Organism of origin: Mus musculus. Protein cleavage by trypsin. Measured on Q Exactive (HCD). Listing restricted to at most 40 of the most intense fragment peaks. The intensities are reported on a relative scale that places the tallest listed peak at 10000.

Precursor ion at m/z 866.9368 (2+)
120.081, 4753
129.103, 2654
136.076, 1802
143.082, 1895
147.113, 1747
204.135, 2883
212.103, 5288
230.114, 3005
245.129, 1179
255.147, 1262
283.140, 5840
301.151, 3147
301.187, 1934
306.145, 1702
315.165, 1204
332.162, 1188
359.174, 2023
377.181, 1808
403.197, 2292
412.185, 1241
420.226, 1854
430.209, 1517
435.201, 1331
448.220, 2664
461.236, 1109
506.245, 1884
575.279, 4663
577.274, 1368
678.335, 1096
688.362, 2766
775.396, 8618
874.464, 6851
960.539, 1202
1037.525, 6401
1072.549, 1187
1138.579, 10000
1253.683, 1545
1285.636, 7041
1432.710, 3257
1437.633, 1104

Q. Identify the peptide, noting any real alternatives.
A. AASAFFTYVSLNQEGK [high]

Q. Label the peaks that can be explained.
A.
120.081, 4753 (F immonium)
129.103, 2654 (y1-H2O+)
136.076, 1802 (Y immonium)
143.082, 1895 (b2+)
147.113, 1747 (y1+)
204.135, 2883 (y2+)
212.103, 5288 (b3-H2O+)
230.114, 3005 (b3+)
245.129, 1179 (none)
255.147, 1262 (none)
283.140, 5840 (b4-H2O+)
301.151, 3147 (b4+)
301.187, 1934 (none)
306.145, 1702 (int SAF)
315.165, 1204 (y3-H2O+)
332.162, 1188 (none)
359.174, 2023 (none)
377.181, 1808 (int ASAF)
403.197, 2292 (none)
412.185, 1241 (int FTY)
420.226, 1854 (a5+)
430.209, 1517 (b5-H2O+)
435.201, 1331 (none)
448.220, 2664 (b5+)
461.236, 1109 (y4+)
506.245, 1884 (none)
575.279, 4663 (y5+)
577.274, 1368 (b6-H2O+)
678.335, 1096 (none)
688.362, 2766 (y6+)
775.396, 8618 (y7+)
874.464, 6851 (y8+)
960.539, 1202 (none)
1037.525, 6401 (y9+)
1072.549, 1187 (none)
1138.579, 10000 (y10+)
1253.683, 1545 (none)
1285.636, 7041 (y11+)
1432.710, 3257 (y12+)
1437.633, 1104 (none)

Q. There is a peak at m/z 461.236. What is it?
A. m/z 461.236 is assigned as y4+, that is, the last 4 residues (QEGK), charge 1+.

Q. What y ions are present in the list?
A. y1, y2, y4, y5, y6, y7, y8, y9, y10, y11 and y12.

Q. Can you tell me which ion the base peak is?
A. m/z 1138.579, ion y10+, the last 10 residues (TYVSLNQEGK), charge 1+.